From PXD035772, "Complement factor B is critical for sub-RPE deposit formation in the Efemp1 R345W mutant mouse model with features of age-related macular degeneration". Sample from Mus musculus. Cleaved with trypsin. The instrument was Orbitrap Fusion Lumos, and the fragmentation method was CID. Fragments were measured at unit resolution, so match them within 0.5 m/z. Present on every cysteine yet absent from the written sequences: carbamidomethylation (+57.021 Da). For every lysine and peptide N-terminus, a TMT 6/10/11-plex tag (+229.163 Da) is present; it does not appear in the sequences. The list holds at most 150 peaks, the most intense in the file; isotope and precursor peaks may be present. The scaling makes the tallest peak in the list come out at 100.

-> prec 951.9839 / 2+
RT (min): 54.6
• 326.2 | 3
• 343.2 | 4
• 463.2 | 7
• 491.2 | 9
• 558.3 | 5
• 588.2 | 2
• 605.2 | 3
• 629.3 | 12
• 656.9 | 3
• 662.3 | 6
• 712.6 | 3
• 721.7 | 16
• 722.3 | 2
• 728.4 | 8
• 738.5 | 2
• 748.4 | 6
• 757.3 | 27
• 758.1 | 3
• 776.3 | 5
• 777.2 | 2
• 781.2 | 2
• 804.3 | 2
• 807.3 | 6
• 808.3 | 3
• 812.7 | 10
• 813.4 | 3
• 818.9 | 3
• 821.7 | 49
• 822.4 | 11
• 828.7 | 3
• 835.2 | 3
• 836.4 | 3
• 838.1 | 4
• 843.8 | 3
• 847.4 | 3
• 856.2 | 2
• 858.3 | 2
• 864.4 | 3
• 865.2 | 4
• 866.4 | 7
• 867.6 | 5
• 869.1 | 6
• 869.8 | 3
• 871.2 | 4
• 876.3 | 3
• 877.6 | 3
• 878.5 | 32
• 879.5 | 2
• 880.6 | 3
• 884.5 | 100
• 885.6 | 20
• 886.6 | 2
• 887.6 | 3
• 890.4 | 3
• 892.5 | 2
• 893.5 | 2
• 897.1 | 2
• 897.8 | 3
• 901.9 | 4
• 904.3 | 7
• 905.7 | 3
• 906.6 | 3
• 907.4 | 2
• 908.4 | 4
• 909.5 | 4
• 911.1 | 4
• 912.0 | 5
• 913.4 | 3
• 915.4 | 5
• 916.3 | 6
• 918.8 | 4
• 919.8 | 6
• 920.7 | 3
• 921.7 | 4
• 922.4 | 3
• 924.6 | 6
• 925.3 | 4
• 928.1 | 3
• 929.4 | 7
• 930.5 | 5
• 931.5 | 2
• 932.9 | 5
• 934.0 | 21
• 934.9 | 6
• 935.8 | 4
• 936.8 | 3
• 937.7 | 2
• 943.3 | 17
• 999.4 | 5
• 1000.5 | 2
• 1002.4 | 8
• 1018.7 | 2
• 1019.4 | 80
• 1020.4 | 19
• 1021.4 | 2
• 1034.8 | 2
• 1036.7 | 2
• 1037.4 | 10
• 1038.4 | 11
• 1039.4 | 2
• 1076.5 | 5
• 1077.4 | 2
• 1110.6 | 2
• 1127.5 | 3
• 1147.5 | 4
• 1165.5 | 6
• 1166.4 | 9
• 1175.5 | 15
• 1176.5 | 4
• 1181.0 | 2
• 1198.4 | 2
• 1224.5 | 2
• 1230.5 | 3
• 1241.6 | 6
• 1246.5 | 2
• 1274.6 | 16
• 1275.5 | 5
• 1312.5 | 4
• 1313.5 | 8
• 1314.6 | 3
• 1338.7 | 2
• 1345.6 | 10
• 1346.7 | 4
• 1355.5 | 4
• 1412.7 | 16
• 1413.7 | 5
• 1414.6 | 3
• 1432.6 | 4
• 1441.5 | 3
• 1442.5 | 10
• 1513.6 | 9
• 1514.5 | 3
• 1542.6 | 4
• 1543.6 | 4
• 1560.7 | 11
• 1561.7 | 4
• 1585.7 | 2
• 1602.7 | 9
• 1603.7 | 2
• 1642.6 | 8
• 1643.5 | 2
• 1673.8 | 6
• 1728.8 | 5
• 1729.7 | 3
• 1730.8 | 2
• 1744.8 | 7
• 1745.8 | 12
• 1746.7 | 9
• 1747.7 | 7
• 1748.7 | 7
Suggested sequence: AW(+3.99)GNNQDGVVASQPAR
Est. probability: 0.90
Theoretical neutral mass: 1901.9547 Da
Matched intensity: 44%
Backbone bonds with an ion: 14 of 15
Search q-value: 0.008
From protein: Synaptosomal-associated protein 25 (Snap25, P60879)
Position in protein: 104-119
Organism: Mus musculus
Neutral mass: 1901.953 Da
Residues whose order the peaks leave open: P14-A15
Peak labels: y3 (343.2), a2 (463.2), b2 (491.2), y5 (558.3), y6 (629.3), b4 (662.3), y7 (728.4), a5 (748.4), b5 (776.3), b5 isotope (777.2), y9-H2O (866.4), y9-H2O isotope (867.6), y9 (884.5), y9 isotope (885.6), b6 (904.3), b7-NH3 (1002.4), b7 (1019.4), b7 isotope (1020.4), b8 (1076.5), b8 isotope (1077.4), y11-NH3 (1110.6), y11 (1127.5), b9 (1175.5), b9 isotope (1176.5), y12-NH3 (1224.5), y12 (1241.6), b10 (1274.6), b10 isotope (1275.5), b11 (1345.6), b11 isotope (1346.7), y13 (1355.5), y14 (1412.7), y14 isotope (1413.7), b12 (1432.6), b13-H2O (1542.6), b13 (1560.7), b13 isotope (1561.7), y15-NH3 (1585.7), y15 (1602.7), y15 isotope (1603.7), b15 (1728.8), b15 isotope (1729.7)